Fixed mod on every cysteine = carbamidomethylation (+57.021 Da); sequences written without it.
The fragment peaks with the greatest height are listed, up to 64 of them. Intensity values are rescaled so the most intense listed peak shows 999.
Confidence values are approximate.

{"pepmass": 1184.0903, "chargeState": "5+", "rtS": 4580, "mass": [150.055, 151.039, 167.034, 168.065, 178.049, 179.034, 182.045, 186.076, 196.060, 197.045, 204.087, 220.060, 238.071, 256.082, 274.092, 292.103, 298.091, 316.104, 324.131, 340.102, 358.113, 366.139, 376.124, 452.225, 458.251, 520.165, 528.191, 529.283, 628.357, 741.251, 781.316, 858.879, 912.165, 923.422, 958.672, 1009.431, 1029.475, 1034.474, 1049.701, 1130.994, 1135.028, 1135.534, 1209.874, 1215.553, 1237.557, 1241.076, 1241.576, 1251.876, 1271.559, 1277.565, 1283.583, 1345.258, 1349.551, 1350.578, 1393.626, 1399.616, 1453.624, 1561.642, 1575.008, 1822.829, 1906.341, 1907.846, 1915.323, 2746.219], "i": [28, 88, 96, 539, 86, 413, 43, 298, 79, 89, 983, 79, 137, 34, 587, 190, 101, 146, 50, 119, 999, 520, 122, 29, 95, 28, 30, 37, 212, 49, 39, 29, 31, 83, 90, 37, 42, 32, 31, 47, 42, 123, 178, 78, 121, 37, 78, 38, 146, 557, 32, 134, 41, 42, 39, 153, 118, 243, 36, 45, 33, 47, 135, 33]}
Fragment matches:
458.251  y3 +PWR
529.283  y4 +A
628.357  y5 +V
324.131  b3 +ADH
452.225  b4 +K
923.422  b8
1349.551  b11 +ECH
1561.642  b13 +PD
781.316  b13^2
168.065  HexNAc-2H2O oxonium
186.076  HexNAc-H2O oxonium
204.087  HexNAc oxonium
274.092  NeuAc-H2O oxonium
292.103  NeuAc oxonium
366.139  HexHexNAc oxonium
528.191  Hex2HexNAc oxonium
1393.626  Y2+Fuc^3
1915.323  Y1^2
Candidate sequences:
- ADHKELNDECHPDPDVELAHCNSTVDVAPWR carrying about 2288 Da of N-glycan of unsettled composition, taking the precursor as the M+2 isotope peak, probability 90%
Precursor neutral mass: 5915.415 Da

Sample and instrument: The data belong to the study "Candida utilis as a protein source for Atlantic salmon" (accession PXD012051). The origin of the sample is Salmo salar. Atlantic salmon were fed a fishmeal control diet or diets with soybean meal and/or Candida utilis yeast to study distal intestine responses and plasma proteome changes. Plasma from four fish per diet (fishmeal, soybean meal, soybean meal plus 200 g/kg C. utilis, fishmeal plus 200 g/kg C. utilis) was sampled after 30 days of feeding and analysed by label-free proteomics. Conditions of this sample: material: blood plasma. Proteolysis: trypsin. Spectra from Q Exactive.